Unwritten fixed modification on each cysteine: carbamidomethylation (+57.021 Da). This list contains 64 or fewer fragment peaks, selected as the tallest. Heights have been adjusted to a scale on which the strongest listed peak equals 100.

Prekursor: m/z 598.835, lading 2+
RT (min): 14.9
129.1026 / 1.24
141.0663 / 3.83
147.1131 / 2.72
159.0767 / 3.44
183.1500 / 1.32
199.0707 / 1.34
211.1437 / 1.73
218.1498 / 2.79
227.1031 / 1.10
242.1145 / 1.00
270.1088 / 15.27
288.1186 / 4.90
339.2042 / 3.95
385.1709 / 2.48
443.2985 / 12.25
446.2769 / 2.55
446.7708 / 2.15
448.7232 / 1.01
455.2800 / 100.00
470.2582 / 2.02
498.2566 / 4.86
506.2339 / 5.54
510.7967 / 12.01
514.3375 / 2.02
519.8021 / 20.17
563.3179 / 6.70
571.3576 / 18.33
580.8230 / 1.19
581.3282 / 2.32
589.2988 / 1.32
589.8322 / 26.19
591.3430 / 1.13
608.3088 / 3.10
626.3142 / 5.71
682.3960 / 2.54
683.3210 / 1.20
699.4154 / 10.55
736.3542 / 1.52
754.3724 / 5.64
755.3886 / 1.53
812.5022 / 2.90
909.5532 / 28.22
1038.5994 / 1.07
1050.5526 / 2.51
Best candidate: ASEPIQGAPKAK (0.99)
Formula: C52H89N15O17 | Calculated monoisotopic mass: 1195.6561 Da | Matched intensity: 94% | Cleavages seen: 10 of 11
Annotation:
147.11  y1
218.15  y2
443.30  y4
514.34  y5
571.36  y6
699.42  y7
812.50  y8
909.55  y9
455.28  y9^2+
1038.60  y10
519.80  y10^2+
563.32  y11^2+
159.08  b2
288.12  b3
385.17  b4
498.26  b5
626.31  b6
754.37  b8
1050.55  b11
129.10  y1-H2O
682.40  y7-NH3
446.77  y9-NH3^2+
510.80  y10-H2O^2+
141.07  b2-H2O
270.11  b3-H2O
608.31  b6-H2O
470.26  a5
589.83  prec-H2O^2+
183.15  int(PI-CO)
211.14  int(PI)
227.10  int(EP)
339.20  int(PIQ)

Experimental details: Fragmentation type: HCD. Sample: chemically synthesised peptides.